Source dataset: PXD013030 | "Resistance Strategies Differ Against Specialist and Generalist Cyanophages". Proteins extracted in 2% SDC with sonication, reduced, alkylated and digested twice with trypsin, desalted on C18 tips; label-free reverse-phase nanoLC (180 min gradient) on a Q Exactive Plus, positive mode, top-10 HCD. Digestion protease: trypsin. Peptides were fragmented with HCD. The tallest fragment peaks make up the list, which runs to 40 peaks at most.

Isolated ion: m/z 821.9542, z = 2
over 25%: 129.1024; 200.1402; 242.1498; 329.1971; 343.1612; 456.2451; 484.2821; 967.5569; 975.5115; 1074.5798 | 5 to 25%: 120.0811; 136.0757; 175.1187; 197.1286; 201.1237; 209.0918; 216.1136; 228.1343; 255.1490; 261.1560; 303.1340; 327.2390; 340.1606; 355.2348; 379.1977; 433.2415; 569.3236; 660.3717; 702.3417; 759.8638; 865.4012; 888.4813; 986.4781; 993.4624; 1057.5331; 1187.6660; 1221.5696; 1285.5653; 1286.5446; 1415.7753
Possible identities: {"[Carbamidomethyl]-VADLLVSEVNITANK": "70%"}
Fragment annotation:
343.16 b3
456.25 b4
129.10 a1
975.51 y9
1074.58 y10
200.14 a2
433.24 y4
1187.67 y11
228.13 b2
1415.78 y13
888.48 y8
261.16 y2
660.37 y6